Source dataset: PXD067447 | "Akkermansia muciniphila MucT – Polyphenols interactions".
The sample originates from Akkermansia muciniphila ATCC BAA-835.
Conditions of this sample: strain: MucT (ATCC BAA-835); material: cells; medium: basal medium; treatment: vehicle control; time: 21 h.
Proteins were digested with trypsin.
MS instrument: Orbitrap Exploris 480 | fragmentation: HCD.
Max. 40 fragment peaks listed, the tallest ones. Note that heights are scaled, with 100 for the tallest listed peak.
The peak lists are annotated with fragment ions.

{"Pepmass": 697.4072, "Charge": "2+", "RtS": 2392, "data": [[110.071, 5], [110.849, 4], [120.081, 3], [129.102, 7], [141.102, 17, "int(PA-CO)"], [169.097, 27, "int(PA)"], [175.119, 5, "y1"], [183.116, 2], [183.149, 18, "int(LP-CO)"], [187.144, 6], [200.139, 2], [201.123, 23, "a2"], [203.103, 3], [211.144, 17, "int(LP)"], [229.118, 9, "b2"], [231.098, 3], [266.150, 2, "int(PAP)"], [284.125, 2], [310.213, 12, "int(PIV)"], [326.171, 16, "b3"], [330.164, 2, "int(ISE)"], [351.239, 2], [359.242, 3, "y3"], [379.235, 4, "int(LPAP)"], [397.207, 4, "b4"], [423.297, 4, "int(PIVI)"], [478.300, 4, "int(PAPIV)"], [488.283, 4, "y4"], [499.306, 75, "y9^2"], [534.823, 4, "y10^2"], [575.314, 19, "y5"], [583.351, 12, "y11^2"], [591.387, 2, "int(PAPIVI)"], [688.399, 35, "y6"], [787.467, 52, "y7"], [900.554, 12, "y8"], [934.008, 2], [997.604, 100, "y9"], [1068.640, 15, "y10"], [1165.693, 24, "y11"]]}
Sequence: DLPAPIVISEAIR, probability 99%
Elemental formula: C63H108N16O19
Precursor mass error: +1.6 ppm
Explained intensity: 93%
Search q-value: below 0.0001
Organism: Akkermansia muciniphila
Observed mass: 1392.800 Da
Stretches of unproven order: D1-L2, A11-I12